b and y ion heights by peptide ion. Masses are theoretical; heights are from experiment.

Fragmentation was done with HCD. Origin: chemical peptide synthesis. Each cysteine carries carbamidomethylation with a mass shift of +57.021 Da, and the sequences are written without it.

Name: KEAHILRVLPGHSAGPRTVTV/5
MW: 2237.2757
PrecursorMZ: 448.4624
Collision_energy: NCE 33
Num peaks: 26
110.071 100 immonium H
118.086 69 y1
219.134 21 y2
233.624 2 b4^2
258.145 4 b2
329.182 3 b3
354.226 1 b9^3
424.759 4 b7^2
451.270 15 b12^3
466.241 4 b4
480.281 10 b13^3
503.960 2 b14^3
516.299 5 y15^3
522.967 4 b15^3
530.835 20 b9^2
579.361 6 b10^2
607.352 9 b17^3
607.872 55 b11^2
641.034 11 b18^3
672.404 4 y6
674.057 7 b19^3
676.401 3 b12^2
729.425 7 y7
800.462 2 y8
832.473 2 b16^2
1060.663 2 b9

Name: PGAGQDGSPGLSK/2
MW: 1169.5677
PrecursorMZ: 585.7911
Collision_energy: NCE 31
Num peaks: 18
147.113 54 y1
155.081 100 b2
226.119 97 b3
234.145 91 y2
283.140 34 b4
347.229 11 y3
411.199 34 b5
501.303 94 y5
526.226 57 b6
645.357 50 y7
670.279 50 b8
760.384 84 y8
824.353 30 b10
888.442 14 y9
937.437 34 b11
945.464 67 y10
1016.501 35 y11
1073.522 58 y12

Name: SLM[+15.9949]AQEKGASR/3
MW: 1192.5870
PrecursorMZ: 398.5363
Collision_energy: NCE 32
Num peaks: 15
175.119 33 y1
201.123 26 b2
259.656 4 y5^2
262.151 17 y2
324.177 5 y6^2
333.188 10 y3
388.206 9 y7^2
390.210 100 y4
423.725 60 y8^2
497.243 71 y9^2
518.305 53 y5
553.785 5 y10^2
647.347 61 y6
775.406 31 y7
846.443 12 y8

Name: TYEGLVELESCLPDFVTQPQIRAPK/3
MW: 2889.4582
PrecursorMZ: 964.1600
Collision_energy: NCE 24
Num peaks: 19
147.113 14 y1
244.166 11 y2
265.118 26 b2
394.161 10 b3
519.806 10 y9^2
564.266 21 b5
663.335 20 b6
748.915 23 y13^2
792.377 20 b7
885.472 12 y15^2
928.988 37 y16^2
993.509 55 y17^2
1034.504 15 b9
1038.605 22 y9
1050.051 47 y18^2
1114.573 100 y19^2
1164.107 91 y20^2
1249.160 20 y22^2
1313.681 25 y23^2

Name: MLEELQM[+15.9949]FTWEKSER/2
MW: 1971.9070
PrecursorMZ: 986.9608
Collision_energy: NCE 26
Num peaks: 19
175.119 43 y1
245.132 35 b2
304.162 12 y2
374.174 23 b3
391.194 68 y3
503.217 61 b4
519.289 39 y4
648.331 64 y5
735.856 46 y11^2
744.360 13 b6
800.377 46 y12^2
834.410 59 y6
864.898 100 y13^2
891.395 19 b7
921.441 18 y14^2
935.458 59 y7
1082.526 63 y8
1229.562 48 y9
1357.620 45 y10

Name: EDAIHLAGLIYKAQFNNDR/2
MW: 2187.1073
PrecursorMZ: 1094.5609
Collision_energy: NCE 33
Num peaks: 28
175.119 35 y1
245.077 5 b2
316.114 38 b3
429.198 9 b4
518.232 8 y4
566.257 100 b5
665.300 15 y5
679.341 65 b6
750.378 39 b7
755.394 8 y13^2
793.359 22 y6
807.400 28 b8
811.936 10 y14^2
864.396 47 y7
880.466 52 y15^2
920.484 31 b9
972.526 18 y17^2
992.491 30 y8
1033.568 13 b10
1155.554 55 y9
1196.631 4 b11
1268.638 45 y10
1324.726 3 b12
1381.722 14 y11
1438.744 51 y12
1509.781 66 y13
1622.865 23 y14
1759.924 3 y15

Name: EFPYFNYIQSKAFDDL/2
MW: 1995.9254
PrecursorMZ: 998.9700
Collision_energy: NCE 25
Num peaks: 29
132.102 2 y1
247.129 8 y2
277.118 14 b2
362.156 6 y3
374.171 6 b3
509.224 9 y4
537.234 6 b4
580.261 4 y5
684.303 7 b5
708.356 13 y6
730.856 1 y12^2
795.388 47 y7
812.388 2 y13^2
860.914 100 y14^2
923.447 23 y8
933.423 3 b15^2
934.449 6 y15^2
961.409 4 b7
1036.531 28 y9
1074.493 3 b8
1199.594 17 y10
1202.552 2 b9
1289.584 1 b10
1313.637 25 y11
1460.706 21 y12
1488.716 4 b12
1623.769 7 y13
1635.784 2 b13
1720.822 12 y14

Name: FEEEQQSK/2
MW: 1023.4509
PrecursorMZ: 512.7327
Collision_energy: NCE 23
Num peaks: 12
147.113 12 y1
234.145 3 y2
277.118 68 b2
362.203 5 y3
406.161 3 b3
439.199 3 y7^2
490.262 10 y4
619.305 19 y5
663.262 2 b5
748.347 100 y6
791.321 3 b6
877.390 24 y7

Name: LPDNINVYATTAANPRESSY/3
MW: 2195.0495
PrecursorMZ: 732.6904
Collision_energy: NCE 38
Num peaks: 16
182.081 69 y1
211.144 18 b2
269.113 19 y2
326.171 9 b3
440.214 56 b4
553.298 28 b5
667.341 37 b6
738.342 99 y6
766.409 100 b7
852.385 54 y7
923.422 82 y8
929.473 22 b8
994.459 46 y9
1095.506 35 y10
1196.554 16 y11
1267.591 17 y12

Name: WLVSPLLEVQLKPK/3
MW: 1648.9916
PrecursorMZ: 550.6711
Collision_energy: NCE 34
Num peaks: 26
147.113 11 y1
244.166 63 y2
300.171 33 b2
356.739 5 y6^2
372.261 19 y3
399.239 4 b3
421.261 5 y7^2
477.803 8 y8^2
485.345 19 y4
486.271 8 b4
534.345 5 y9^2
582.871 100 y10^2
613.403 31 y5
626.387 61 y11^2
675.921 19 y12^2
696.408 12 b6
712.472 36 y6
732.463 13 y13^2
752.450 2 b13^2
809.492 4 b7
841.514 48 y7
938.535 3 b8
954.598 41 y8
1067.682 10 y9
1164.735 13 y10
1251.767 5 y11

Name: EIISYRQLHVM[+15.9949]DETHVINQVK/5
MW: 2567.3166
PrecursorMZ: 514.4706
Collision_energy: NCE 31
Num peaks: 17
147.113 45 y1
243.134 9 b2
246.181 10 y2
350.721 2 y6^2
374.240 4 y3
419.251 17 y7^2
469.775 28 y8^2
488.283 36 y4
501.254 3 b12^3
522.596 4 y13^3
591.809 10 y10^2
601.367 100 y5
665.327 16 y11^2
694.354 12 b17^3
700.435 65 y6
714.861 21 y12^2
738.376 5 y18^3